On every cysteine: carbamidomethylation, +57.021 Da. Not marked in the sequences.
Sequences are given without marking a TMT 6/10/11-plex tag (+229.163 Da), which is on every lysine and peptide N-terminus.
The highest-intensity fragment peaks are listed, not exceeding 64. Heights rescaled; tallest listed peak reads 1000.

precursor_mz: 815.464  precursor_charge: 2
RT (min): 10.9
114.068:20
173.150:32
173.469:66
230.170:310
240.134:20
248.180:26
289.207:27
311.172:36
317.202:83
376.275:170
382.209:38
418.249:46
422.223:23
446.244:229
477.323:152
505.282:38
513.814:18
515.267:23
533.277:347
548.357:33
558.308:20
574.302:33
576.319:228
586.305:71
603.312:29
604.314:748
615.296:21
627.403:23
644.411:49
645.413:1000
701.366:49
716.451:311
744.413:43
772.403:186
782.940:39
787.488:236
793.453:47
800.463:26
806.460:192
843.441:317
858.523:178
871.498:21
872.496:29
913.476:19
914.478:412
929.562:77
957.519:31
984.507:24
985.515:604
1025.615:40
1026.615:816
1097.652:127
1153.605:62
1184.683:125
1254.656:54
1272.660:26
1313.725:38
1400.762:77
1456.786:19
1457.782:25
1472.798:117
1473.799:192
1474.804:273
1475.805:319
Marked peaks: [(376.28, "y1"), (477.32, "y2"), (548.36, "y3"), (645.41, "y4"), (716.45, "y5"), (787.49, "y6"), (858.52, "y7"), (929.56, "y8"), (1026.62, "y9"), (513.81, "y9++"), (1097.65, "y10"), (1184.68, "y11"), (1313.73, "y12"), (317.20, "b1"), (446.24, "b2"), (533.28, "b3"), (604.31, "b4"), (701.37, "b5"), (772.40, "b6"), (843.44, "b7"), (914.48, "b8"), (985.52, "b9"), (1153.61, "b11"), (1254.66, "b12"), (627.40, "y4-H2O"), (515.27, "b3-H2O"), (586.31, "b4-H2O"), (289.21, "a1"), (418.25, "a2"), (505.28, "a3"), (576.32, "a4"), (744.41, "a6"), (957.52, "a9"), (806.46, "precursor-H2O++"), (240.13, "APA internal"), (311.17, "APAA internal"), (382.21, "PAAAA internal"), (230.17, "whole tag")]
Peptide: SESAPAAAAPATK (99%)
PTMs: only the fixed ones | Elemental formula: C65[13C]8H122N16[15N]2O23 | Backbone bonds with an ion: 12 of 12 | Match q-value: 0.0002 | Precursor neutral mass: 1628.913 Da

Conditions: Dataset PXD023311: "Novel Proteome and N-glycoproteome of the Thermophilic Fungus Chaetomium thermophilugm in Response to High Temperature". Sample: Thermochaetoides thermophila. Experimental condition: strain: CGMCC 3.17990; material: mycelium; medium: CCM medium; time: 3 days growth; temperature: 30, 50 and 55 °C mixed in one TMT set; fraction: 15. The proteins were cleaved with trypsin. Acquired on Q Exactive Plus with HCD.